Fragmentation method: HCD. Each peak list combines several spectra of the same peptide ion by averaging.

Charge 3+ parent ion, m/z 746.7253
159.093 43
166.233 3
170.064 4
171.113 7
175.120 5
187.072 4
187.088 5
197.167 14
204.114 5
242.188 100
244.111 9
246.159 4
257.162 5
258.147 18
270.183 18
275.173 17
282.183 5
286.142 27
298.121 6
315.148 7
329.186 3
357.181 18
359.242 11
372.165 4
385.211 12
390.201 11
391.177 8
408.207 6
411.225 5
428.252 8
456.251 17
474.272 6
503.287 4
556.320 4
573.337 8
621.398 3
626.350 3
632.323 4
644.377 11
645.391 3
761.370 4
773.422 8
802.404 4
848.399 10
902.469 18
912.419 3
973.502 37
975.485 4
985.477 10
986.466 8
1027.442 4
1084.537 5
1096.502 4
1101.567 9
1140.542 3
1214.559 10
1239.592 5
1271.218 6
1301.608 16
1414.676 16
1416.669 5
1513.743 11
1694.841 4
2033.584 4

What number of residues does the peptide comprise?
20 amino acid residues.

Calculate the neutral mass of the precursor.
2237.154 Da, obtained as 3 × (m/z − 1.00728).

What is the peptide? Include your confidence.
{"(+57.02)-IVGIDAVVLSTQHSEEIDQK": "98%"}

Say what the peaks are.
171.113 is b1+, 187.072 is int. DA, 187.088 is y3-NH3++, 242.188 is a2+, 257.162 is y2-H2O+, 258.147 is y2-NH3+, 270.183 is b2+, 275.173 is y2+, 286.142 is int. GID, 357.181 is int. IDQ, 385.211 is int. VGID, 390.201 is y3+, 503.287 is y4+, 626.350 is b6+, 632.323 is y5+, 761.370 is y6+, 848.399 is y7+, 973.502 is b18-H2O++, 985.477 is y8+, 986.466 is y8+ 13C, 1096.502 is y9-NH3+, 1214.559 is y10+, 1301.608 is y11+, 1414.676 is y12+, 1513.743 is y13+

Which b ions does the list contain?
b1, b2 and b6.

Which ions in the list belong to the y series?
y2, y3, y4, y5, y6, y7, y8, y10, y11, y12 and y13.

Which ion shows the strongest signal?
The signal at m/z 242.188 is annotated a2+: the first 2 residues (IV), charge 1+, minus CO.

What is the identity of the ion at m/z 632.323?
Ion: y5+. m/z: 632.323. Corresponds to the last 5 residues (EIDQK), charge 1+.